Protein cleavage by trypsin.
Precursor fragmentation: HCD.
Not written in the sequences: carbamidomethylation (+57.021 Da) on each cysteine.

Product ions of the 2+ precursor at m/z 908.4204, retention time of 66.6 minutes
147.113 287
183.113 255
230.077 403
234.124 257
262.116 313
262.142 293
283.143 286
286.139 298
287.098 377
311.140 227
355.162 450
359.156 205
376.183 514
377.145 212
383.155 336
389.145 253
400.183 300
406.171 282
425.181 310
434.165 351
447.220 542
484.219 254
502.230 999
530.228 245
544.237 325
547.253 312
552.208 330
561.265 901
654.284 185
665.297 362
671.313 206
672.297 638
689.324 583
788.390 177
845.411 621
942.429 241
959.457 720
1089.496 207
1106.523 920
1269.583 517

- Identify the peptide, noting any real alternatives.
  LGDNFYFNGVQNANDK
ID confidence: 0.99

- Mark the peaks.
  - y(1), 147.113
- y(2), 262.142
- y(3), 376.183
- y(4), 447.220
- y(5), 561.265
- y(6), 689.324
- y(7), 788.390
- y(8), 845.411
- y(9), 959.457
- y(10), 1106.523
- y(11), 1269.583
- b(3), 286.139
- b(4), 400.183
- b(5), 547.253
- y(3)-NH3, 359.156
- y(5)-NH3, 544.237
- y(6)-H2O, 671.313
- y(6)-NH3, 672.297
- y(9)-NH3, 942.429
- y(10)-NH3, 1089.496
- b(4)-NH3, 383.155
- b(5)-NH3, 530.228
- internal-DN, 230.077
- internal-FY-CO, 283.143
- internal-GDN, 287.098
- internal-FY, 311.140
- internal-DNF, 377.145
- internal-NFY, 425.181
- internal-GDNF, 434.165

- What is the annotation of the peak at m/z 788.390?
  Peak m/z 788.390 -> y(7): the last 7 residues (VQNANDK), charge 1+.